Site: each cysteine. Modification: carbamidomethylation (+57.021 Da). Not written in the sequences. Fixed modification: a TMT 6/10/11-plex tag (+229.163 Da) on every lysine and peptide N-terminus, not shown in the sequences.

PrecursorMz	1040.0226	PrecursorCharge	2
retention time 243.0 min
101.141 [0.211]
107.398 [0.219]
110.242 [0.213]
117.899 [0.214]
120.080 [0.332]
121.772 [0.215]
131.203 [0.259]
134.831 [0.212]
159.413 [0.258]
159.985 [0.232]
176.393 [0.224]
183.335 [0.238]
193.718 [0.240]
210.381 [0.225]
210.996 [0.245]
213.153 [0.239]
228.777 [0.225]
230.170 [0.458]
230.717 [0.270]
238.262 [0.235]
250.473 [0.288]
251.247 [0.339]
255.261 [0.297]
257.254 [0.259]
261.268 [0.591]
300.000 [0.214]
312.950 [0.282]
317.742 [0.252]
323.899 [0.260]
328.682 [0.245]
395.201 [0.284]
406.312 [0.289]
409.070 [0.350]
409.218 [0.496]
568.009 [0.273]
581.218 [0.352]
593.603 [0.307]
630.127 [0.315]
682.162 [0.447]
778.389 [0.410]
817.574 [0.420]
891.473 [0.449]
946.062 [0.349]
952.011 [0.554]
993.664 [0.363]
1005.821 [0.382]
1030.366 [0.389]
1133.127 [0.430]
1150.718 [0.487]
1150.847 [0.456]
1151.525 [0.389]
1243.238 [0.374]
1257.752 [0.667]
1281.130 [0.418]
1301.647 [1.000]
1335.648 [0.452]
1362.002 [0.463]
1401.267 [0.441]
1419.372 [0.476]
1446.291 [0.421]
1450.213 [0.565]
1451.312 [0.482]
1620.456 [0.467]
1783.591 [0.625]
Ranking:
1) QGFTDLLAEGFFDSFR 0.60
Observed mass: 2078.031 Da
Assigned peaks: 120.080 immonium F, 230.170 cleaved tag, 409.218 y3, 778.389 b5, 891.473 b6, 1301.647 y11

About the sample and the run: Organism of origin: Mytilus galloprovincialis. Recorded for this sample: run type: fraction series; material: gills; mixed conditions: control, solvent control (acetone) and TDCPP 10 µg/L at 7 and 28 days; extract: high pH reversed-phase peptide fraction; fraction: fraction 6. enzyme=trypsin. Instrument | LTQ Orbitrap Elite.